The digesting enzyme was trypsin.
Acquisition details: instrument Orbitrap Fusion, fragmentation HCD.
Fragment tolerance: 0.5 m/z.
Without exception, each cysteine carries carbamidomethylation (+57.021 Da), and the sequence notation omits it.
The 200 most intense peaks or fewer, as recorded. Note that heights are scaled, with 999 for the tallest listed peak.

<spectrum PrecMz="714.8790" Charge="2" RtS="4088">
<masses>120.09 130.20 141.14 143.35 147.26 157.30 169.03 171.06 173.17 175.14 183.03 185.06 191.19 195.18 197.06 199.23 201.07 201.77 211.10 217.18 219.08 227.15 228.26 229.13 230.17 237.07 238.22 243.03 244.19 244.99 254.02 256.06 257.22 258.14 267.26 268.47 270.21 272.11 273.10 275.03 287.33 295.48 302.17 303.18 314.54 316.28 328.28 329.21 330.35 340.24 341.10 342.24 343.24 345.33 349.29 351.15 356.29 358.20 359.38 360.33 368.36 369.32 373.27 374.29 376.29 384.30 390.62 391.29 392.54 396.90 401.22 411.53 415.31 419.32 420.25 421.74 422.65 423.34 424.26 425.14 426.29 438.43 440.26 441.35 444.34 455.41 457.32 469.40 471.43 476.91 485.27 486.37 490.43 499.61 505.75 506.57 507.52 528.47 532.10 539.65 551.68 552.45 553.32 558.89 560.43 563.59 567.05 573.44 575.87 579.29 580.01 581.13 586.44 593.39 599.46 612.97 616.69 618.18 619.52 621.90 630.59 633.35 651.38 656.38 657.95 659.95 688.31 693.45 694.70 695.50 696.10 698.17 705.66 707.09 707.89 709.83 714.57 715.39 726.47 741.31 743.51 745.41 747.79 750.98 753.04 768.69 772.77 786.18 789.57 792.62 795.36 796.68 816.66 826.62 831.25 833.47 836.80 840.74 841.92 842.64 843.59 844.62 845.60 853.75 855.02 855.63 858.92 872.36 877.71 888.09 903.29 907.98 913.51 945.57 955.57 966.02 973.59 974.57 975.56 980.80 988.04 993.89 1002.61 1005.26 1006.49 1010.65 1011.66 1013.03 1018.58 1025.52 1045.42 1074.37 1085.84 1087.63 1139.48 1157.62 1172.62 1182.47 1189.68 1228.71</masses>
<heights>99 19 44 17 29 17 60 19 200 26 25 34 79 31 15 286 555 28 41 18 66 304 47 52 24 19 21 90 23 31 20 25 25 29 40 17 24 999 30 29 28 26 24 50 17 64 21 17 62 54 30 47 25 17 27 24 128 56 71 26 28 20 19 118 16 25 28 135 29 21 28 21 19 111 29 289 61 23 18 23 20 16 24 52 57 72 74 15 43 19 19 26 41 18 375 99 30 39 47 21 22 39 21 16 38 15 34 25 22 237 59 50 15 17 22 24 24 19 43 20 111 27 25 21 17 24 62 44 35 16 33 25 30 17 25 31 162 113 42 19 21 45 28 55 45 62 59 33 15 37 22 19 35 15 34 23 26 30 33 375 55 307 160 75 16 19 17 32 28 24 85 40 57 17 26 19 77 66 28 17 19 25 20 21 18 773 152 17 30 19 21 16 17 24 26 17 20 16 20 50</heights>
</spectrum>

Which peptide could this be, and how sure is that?
SIAFPAPDADVVAR
Probability: 0.99
Alternatives: -

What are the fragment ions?
175.14 [y_1], 444.34 [y_4], 630.59 [y_6], 745.41 [y_7], 842.64 [y_8], 421.74 [y_8^2], 913.51 [y_9], 1010.65 [y_10], 505.75 [y_10^2], 579.29 [y_11^2], 1228.71 [y_12], 201.07 [b_2], 272.11 [b_3], 419.32 [b_4], 401.22 [b_4-H2O], 173.17 [a_2], 391.29 [a_4], 120.09 [F immonium], 420.25 [b_4+i], 843.59 [y_8+i], 1011.66 [y_10+i]

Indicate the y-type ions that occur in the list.
y1, y4, y6, y7, y8, y9, y10, y11 and y12.

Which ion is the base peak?
The peak at m/z 272.11 belongs to b_3, i.e. the first 3 residues (SIA), charge 1+.

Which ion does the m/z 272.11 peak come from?
m/z 272.11 is assigned as b_3, that is, the first 3 residues (SIA), charge 1+.

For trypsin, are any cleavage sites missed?
None.